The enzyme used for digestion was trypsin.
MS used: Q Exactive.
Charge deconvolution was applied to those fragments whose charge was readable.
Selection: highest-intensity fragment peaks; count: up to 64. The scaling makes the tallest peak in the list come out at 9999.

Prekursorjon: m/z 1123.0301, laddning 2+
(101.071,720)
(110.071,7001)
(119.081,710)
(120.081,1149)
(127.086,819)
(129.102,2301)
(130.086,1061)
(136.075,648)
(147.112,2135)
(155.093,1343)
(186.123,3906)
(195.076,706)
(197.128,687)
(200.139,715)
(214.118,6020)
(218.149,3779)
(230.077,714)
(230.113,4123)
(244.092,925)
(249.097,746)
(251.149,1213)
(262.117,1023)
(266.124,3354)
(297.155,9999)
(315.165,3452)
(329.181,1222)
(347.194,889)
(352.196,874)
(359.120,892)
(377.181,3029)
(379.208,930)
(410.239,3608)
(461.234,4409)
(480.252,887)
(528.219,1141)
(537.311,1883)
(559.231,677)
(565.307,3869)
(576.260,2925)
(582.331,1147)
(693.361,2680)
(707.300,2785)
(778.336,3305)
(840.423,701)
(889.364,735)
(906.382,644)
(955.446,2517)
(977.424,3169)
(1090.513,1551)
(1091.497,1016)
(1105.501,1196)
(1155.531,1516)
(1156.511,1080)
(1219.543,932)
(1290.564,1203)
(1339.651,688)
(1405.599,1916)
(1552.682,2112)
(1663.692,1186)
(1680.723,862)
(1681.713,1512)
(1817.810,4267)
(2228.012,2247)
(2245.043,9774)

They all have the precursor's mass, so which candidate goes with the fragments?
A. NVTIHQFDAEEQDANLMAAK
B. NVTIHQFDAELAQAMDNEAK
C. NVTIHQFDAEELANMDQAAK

B, that is, NVTIHQFDAELAQAMDNEAK. Matched b and y ions: 15 for A, 23 for B and 15 for C.

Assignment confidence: 99%
Fragment assignments: 101.07 [immonium Q]; 110.07 [immonium H]; 120.08 [immonium F]; 129.10 [y1-18]; 130.09 [y1-17]; 147.11 [y1]; 186.12 [a2]; 200.14 [y2-18]; 214.12 [b2]; 218.15 [y2]; 230.08 [internal-DN]; 244.09 [internal-NE]; 251.15 [internal-IH]; 266.12 [internal-HQ]; 297.16 [b3-18]; 315.17 [b3]; 329.18 [y3-18]; 347.19 [y3]; 352.20 [internal-TIH]; 359.12 [internal-DNE]; 379.21 [internal-IHQ]; 410.24 [b4-18]; 461.23 [y4]; 480.25 [internal-TIHQ]; 528.22 [internal-HQFD]; 537.31 [a5]; 559.23 [y5-17]; 565.31 [b5]; 576.26 [y5]; 693.36 [b6]; 707.30 [y6]; 778.34 [y7]; 840.42 [b7]; 889.36 [y8-17]; 906.38 [y8]; 955.45 [b8]; 977.42 [y9]; 1090.51 [y10]; 1155.53 [b10]; 1219.54 [y11]; 1339.65 [b12]; 1405.60 [y13]; 1552.68 [y14]; 1663.69 [y15-17]; 1680.72 [y15]; 1681.71 [y15 isotope]; 1817.81 [y16]; 2245.04 [parent]